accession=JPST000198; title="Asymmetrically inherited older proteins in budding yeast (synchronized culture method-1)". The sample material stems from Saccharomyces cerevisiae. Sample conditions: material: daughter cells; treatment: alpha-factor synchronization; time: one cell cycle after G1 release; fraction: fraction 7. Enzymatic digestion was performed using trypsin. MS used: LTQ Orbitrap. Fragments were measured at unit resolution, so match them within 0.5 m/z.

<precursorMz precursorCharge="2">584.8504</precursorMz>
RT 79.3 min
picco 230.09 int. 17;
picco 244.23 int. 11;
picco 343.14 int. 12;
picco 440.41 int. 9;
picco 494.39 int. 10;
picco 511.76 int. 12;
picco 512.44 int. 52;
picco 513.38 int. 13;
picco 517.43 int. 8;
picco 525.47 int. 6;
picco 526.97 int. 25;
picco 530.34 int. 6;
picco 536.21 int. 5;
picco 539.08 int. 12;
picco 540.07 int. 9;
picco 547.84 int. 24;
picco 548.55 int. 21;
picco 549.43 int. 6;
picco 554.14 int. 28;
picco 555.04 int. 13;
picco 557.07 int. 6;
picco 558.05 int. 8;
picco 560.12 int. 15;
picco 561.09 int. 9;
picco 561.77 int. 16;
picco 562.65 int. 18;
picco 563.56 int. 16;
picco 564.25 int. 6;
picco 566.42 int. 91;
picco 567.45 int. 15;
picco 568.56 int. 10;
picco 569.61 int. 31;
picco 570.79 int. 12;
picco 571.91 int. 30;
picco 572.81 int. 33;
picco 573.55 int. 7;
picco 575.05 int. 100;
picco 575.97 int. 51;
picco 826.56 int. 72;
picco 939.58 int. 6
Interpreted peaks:
m/z 517.43: y5
m/z 826.56: y8
m/z 939.58: y9
m/z 230.09: b2
m/z 343.14: b3
m/z 440.41: b4
m/z 539.08: b5
Peptide call: DNLPVILVGTK, very high, 98%
Calculated mass: 1167.6863 Da
Precursor mass error: -0.1 ppm
Explained intensity: 16%
Backbone bonds with an ion: 5 of 10
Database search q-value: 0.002
Organism: Saccharomyces cerevisiae
Order taken from the database: D1-N2, L7-K11